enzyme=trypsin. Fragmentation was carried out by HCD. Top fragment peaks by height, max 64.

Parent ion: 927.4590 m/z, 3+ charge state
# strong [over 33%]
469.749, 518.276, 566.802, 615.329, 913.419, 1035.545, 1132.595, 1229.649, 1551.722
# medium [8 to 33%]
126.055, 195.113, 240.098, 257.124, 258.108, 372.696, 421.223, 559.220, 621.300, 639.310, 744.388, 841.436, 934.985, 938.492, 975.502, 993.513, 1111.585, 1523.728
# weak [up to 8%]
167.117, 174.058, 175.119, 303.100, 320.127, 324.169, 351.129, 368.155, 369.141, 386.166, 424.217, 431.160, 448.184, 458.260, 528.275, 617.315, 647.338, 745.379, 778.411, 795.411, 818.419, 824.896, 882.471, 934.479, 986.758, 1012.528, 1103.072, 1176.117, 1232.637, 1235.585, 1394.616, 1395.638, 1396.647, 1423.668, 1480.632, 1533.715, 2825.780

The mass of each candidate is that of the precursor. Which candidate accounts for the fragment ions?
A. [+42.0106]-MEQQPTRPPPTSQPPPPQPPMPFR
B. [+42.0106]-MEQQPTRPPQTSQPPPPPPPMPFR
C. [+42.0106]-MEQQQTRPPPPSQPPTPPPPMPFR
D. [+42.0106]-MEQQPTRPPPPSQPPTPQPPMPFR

B, [+42.0106]-MEQQPTRPPQTSQPPPPPPPMPFR. Per candidate, the matched b and y ions number 13 for A, 27 for B, 16 for C and 13 for D.

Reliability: confident, 99%
Peak identities: 175.119 y1, 647.338 y5, 324.169 y5++, 744.388 y6, 372.696 y6++, 841.436 y7, 421.223 y7++, 938.492 y8, 469.749 y8++, 1035.545 y9, 518.276 y9++, 1132.595 y10, 566.802 y10++, 1229.649 y11, 615.329 y11++, 934.479 y17++, 1012.528 y18++, 1111.585 y20++, 174.058 b1, 303.100 b2, 431.160 b3, 559.220 b4, 913.419 b7, 1235.585 b10, 1423.668 b12, 1551.722 b13, 824.896 b14++, 1103.072 y20-NH3++, 1533.715 b13-H2O, 1523.728 a13, 167.117 int PP-CO, 195.113 int PP, 240.098 int EQ-H2O, 257.124 int QQ, 258.108 int EQ, 368.155 int EQQ-H2O, 386.166 int EQQ, 424.217 int PPQT, 617.315 int PPPPPM, 639.310 int PPQTSQ, 934.985 y17++ 13C